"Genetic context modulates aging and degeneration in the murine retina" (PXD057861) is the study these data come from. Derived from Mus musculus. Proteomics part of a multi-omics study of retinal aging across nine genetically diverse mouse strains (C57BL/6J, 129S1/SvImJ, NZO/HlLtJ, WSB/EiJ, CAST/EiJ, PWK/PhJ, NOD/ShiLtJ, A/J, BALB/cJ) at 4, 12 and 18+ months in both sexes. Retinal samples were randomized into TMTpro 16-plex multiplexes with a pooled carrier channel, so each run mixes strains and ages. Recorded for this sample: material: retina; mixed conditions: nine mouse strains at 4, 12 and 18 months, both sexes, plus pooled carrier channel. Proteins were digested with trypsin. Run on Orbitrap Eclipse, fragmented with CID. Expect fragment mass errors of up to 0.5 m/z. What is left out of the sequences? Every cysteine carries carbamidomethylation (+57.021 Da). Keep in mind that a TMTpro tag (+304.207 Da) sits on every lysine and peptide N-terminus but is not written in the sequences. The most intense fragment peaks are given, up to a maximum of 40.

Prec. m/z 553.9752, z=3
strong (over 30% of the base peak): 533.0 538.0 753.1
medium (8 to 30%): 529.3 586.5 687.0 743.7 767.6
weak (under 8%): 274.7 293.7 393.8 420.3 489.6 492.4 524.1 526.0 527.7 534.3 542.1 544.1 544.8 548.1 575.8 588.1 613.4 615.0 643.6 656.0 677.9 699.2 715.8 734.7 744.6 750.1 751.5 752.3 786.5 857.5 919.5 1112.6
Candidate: SRPASAAEPGGSLR (high, 99%)
Modified residues: only the fixed ones; Theoretical neutral mass: 1658.9025 Da; Explained intensity: 29%; Bond coverage: 5 of 13; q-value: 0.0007; Protein match: Phospholipid transfer protein C2CD2L (C2cd2l, Q80X80); Residues: 48-61; Taxon: Mus musculus; Measured neutral mass: 1658.904 Da; Cleavage: one end was not made by the enzyme; Stretches of unproven order: S1-R2, P3-E8, P9-G11
Interpreted peaks:
274.7	b2^2
293.7	y6^2
420.3	y9-18^2
538.0	b8^2
586.5	y6 or b9^2
643.6	b11^2
677.9	b12-18^2
687.0	b12^2
743.7	b13^2
1112.6	y12